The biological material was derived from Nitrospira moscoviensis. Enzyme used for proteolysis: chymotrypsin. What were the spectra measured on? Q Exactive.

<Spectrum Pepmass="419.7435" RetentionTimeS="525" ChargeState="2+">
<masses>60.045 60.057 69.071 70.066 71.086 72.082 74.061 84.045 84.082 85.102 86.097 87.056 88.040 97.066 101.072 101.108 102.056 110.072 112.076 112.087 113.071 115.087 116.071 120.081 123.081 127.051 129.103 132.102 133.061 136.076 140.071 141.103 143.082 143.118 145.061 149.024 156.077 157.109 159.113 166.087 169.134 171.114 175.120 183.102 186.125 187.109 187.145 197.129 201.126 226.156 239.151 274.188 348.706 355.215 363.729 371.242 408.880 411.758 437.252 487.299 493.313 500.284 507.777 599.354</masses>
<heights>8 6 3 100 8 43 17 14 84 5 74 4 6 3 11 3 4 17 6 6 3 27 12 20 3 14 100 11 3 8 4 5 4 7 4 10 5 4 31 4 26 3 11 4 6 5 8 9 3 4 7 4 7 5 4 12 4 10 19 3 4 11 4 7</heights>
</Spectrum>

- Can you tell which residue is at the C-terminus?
  Arginine, i.e. R.

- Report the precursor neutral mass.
  837.472 Da; that is (m/z − 1.00728) times 2.

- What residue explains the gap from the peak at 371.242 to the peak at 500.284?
  Observed difference: 129.042. Matching residue: glutamate (E). Residue mass: 129.043.

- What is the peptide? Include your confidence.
  * AAPVEPVR	99%

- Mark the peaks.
  P immonium = 70.07, V immonium = 72.08, a2+ = 115.09, E-H2O immonium = 84.05, y3+ = 371.24, y1+ = 175.12, y4+ = 500.28, y6++ = 348.71, y5+ = 599.35, R-NH3 immonium = 112.09, E immonium = 102.06, y1-H2O+ = 157.11, y2+ = 274.19, b2+ = 143.08

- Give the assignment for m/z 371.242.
  m/z 371.242 is assigned as y3+, that is, the last 3 residues (PVR), charge 1+.